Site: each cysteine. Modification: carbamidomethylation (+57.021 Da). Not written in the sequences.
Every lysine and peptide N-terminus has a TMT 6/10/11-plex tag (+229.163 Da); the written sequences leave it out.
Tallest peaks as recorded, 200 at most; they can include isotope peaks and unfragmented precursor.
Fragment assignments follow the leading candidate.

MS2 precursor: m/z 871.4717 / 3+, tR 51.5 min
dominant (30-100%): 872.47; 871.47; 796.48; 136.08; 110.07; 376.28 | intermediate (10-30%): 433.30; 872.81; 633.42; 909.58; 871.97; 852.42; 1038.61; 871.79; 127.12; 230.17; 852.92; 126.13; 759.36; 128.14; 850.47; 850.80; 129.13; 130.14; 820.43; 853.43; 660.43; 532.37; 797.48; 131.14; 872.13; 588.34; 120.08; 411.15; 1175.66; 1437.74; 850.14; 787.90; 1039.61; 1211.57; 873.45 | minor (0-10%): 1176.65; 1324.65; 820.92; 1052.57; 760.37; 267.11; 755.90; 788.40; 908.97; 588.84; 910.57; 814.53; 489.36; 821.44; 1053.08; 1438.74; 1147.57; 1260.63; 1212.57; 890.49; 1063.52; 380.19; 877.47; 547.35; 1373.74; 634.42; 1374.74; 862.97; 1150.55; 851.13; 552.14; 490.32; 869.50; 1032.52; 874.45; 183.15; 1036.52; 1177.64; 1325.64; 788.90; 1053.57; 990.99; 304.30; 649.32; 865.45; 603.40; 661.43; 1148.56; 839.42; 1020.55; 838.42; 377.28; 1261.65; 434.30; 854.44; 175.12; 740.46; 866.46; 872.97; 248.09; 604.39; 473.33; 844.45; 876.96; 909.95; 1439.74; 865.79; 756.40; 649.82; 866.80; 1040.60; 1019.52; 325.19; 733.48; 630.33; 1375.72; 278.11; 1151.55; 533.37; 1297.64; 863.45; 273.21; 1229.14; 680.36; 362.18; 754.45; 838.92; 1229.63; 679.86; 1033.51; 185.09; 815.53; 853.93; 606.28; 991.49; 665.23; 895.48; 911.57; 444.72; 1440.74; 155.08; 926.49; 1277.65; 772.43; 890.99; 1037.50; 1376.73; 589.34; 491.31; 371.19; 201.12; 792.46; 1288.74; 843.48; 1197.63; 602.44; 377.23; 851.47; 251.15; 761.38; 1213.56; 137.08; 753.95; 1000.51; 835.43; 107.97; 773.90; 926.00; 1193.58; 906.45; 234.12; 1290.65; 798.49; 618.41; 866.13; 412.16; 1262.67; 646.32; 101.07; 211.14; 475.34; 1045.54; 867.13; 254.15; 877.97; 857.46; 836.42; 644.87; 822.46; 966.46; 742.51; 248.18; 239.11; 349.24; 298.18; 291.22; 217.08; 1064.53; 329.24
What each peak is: y1 (376.28) | y2 (433.30) | y3 (532.37) | y4 (633.42) | y5 (796.48) | y7 (1038.61) | y8 (1175.66) | y8(2+) (588.34) | y9 (1288.74) | y9(2+) (644.87) | b1 (377.23) | b3 (547.35) | b4 (660.43) | b8 (1211.57) | b9 (1324.65) | b10 (1437.74) | b11(2+) (787.90) | b12(2+) (852.42) | b13(2+) (908.97) | b8-64 (1147.57) | b10-64 (1373.74) | a1 (349.24) | precursor-64(3+) (850.14) | precursor-18(3+) (865.45) | precursor(3+) (871.47) | int TV (201.12) | int HE-28 (239.11) | int IH (251.15) | int HE (267.11) | int IHE-18 (362.18) | int IHE (380.19) | int CM(ox)ED (552.14) | H immonium (110.07) | F immonium (120.08) | Y immonium (136.08) | cleaved tag (230.17) | reporter (126.13) | reporter (127.12) | reporter (128.14) | reporter (129.13) | reporter (130.14) | reporter (131.14) | Y immonium M+1 (137.08) | y1 M+1 (377.28) | y2 M+1 (434.30) | y3 M+1 (533.37) | y8(2+) M+1 (588.84) | y8(2+) M+2 (589.34) | y4 M+1 (634.42) | b4 M+1 (661.43) | b11(2+) M+1 (788.40) | b11(2+) M+2 (788.90) | y5 M+1 (797.48) | y5 M+2 (798.49) | precursor-64(3+) M+1 (850.47) | precursor-64(3+) M+2 (850.80) | precursor-64(3+) M+3 (851.13) | b12(2+) M+1 (852.92) | b12(2+) M+2 (853.43) | b12(2+) M+3 (853.93) | precursor-18(3+) M+1 (865.79) | y7 M+1 (1039.61) | y7 M+2 (1040.60) | b8 M+1 (1212.57) | b9 M+1 (1325.64) | b10-64 M+1 (1374.74) | b10 M+1 (1438.74) | b10 M+2 (1439.74) | b10 M+3 (1440.74)
Leading candidate: FGIICM(ox)EDLIHEIYTVGK, secure, 99%
Modifications: oxidation on M6 | Calculated mass: 2611.3796 Da | Explained intensity: 53% | Bonds covered: 13 of 17 | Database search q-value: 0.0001

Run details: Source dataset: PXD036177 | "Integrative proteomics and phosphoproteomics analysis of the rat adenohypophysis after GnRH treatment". Source organism: Rattus norvegicus. Recorded for this sample: material: adenohypophysis; multiplexed conditions: negative control and GnRH (gonadorelin) treated. Digestion was done with trypsin. MS2 spectra: HCD, acquired on Q Exactive HF.